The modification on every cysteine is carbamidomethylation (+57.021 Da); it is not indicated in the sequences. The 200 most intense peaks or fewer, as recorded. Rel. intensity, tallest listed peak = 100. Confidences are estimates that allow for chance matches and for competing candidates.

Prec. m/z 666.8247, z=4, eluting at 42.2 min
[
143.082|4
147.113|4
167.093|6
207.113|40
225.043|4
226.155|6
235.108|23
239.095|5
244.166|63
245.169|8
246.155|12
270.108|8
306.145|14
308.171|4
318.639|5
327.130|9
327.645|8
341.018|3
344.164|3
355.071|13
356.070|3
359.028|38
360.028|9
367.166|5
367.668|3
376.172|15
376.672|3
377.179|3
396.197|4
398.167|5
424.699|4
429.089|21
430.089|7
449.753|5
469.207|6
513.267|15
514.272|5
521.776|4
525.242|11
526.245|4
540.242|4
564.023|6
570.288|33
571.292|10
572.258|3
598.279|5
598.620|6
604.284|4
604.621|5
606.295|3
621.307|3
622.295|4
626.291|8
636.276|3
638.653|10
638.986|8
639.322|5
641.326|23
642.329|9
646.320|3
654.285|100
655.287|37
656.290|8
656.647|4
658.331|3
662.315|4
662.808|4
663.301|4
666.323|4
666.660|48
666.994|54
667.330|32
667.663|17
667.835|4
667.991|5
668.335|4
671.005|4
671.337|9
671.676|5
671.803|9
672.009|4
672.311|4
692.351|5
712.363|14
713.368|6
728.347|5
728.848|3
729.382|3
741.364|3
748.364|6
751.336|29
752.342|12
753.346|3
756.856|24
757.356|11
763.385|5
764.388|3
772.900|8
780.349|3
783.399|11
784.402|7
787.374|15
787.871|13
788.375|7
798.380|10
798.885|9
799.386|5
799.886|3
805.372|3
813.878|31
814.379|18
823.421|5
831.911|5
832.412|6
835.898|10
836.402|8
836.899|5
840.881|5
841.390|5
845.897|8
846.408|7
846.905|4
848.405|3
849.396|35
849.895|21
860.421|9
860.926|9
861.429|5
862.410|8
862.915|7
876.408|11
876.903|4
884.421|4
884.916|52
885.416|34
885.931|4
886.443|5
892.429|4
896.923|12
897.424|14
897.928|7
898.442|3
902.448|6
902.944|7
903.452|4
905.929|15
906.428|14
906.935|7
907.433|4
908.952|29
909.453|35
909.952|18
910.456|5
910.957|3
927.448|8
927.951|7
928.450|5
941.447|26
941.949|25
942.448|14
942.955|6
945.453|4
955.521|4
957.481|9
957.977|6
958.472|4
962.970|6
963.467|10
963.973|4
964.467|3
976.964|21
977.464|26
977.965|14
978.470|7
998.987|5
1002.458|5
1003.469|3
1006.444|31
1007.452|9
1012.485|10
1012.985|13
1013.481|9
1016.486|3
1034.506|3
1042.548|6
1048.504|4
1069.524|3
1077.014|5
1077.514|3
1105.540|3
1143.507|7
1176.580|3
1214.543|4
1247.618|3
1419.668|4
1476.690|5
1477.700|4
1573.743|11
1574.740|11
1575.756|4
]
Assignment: (-17.03)-QRQEEPPPGPQRPDQSAAAAGPGDPK, probability 99%
Chemical formula: C112H174N36O40 | Mass error: +0.3 ppm | Share of listed intensity explained: 48% | From protein: Telomerase RNA component interacting RNase (TRIR, Q9BQ61)
Peak identities: 143.082 -> internal AA, 147.113 -> y1, 226.155 -> y2-H2O, 244.166 -> y2, 245.169 -> y2+i, 270.108 -> internal PGD, 318.639 -> b5-H2O(2+), 327.130 -> internal GPGD, 327.645 -> b5(2+), 367.166 -> b6-H2O(2+), 367.668 -> b6-H2O(2+)+i, 376.172 -> b6(2+), 376.672 -> b6(2+)+i, 396.197 -> b3, 424.699 -> b7(2+), 513.267 -> y5, 514.272 -> y5+i, 525.242 -> b4, 526.245 -> b4+i, 570.288 -> y6, 571.292 -> y6+i, 604.284 -> b16(3+), 604.621 -> b16(3+)+i, 626.291 -> a5, 636.276 -> b5-H2O, 638.653 -> y20(3+), 638.986 -> y20(3+)+i, 639.322 -> y20(3+)+2i, 641.326 -> y7, 642.329 -> y7+i, 654.285 -> b5, 655.287 -> b5+i, 656.290 -> b5+2i, 671.005 -> y21(3+), 671.337 -> y21(3+)+i, 671.676 -> y21(3+)+2i, 672.009 -> y21(3+)+3i, 712.363 -> y8, 713.368 -> y8+i, 751.336 -> b6, 752.342 -> b6+i, 753.346 -> b6+2i, 783.399 -> y9, 784.402 -> y9+i, 798.380 -> b14(2+), 798.885 -> b14(2+)+i, 799.386 -> b14(2+)+2i, 799.886 -> b14(2+)+3i, 831.911 -> y17(2+), 832.412 -> y17(2+)+i, 860.421 -> y18(2+), 860.926 -> y18(2+)+i, 861.429 -> y18(2+)+2i, 862.410 -> b15(2+), 862.915 -> b15(2+)+i, 896.923 -> b16-H2O(2+), 897.424 -> b16-H2O(2+)+i, 897.928 -> b16-H2O(2+)+2i, 905.929 -> b16(2+), 906.428 -> b16(2+)+i, 906.935 -> b16(2+)+2i, 907.433 -> b16(2+)+3i, 908.952 -> y19(2+), 909.453 -> y19(2+)+i, 909.952 -> y19(2+)+2i, 910.456 -> y19(2+)+3i, 941.447 -> b17(2+), 941.949 -> b17(2+)+i, 942.448 -> b17(2+)+2i, 942.955 -> b17(2+)+3i, 957.481 -> y20(2+), 957.977 -> y20(2+)+i, 958.472 -> y20(2+)+2i, 976.964 -> b18(2+), 977.464 -> b18(2+)+i, 977.965 -> b18(2+)+2i, 978.470 -> b18(2+)+3i, 1002.458 -> b9, 1003.469 -> b9+i, 1012.485 -> b19(2+), 1012.985 -> b19(2+)+i, 1013.481 -> b19(2+)+2i, 1069.524 -> y12

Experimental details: Species of origin: Homo sapiens. Protein digestion was performed with trypsin. Peptide fragmentation: HCD.